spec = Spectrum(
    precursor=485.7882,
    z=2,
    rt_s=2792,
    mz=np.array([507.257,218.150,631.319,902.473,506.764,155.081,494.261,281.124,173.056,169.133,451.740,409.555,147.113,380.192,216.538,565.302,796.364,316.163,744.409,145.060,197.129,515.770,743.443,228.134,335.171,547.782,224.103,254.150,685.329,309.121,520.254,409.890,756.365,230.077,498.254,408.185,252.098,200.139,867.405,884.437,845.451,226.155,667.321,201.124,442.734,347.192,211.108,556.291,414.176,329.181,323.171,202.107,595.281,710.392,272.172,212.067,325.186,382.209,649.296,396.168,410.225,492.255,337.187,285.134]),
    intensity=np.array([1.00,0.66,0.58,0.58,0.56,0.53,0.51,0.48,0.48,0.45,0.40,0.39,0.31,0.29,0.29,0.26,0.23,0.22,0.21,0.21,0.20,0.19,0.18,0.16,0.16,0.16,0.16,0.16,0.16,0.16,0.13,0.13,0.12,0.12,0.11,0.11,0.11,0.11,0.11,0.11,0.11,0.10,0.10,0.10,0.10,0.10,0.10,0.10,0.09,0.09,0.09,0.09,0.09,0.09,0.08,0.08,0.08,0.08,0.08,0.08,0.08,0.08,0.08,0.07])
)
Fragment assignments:
200.139 a2
211.108 b2-17
228.134 b2
743.443 y7
Peptide candidates:
* VQDLVLAGR | 45%
Neutral mass: 969.562 Da
Likely also present: GDGPVQGTIHFEAK/3 at m/z 485.91, with y1 147.113, b2 173.056, y2 218.150, b3 230.077, y3 347.192, y4 494.261, y5 631.319, y6 744.409, y7 845.451, y8 902.473

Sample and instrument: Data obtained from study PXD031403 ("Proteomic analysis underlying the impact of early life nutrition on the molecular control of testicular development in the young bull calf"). Material from Bos taurus was analysed. Recorded for this sample: material: testes parenchyma. Digested with trypsin. Instrument: Q Exactive; fragmentation: HCD.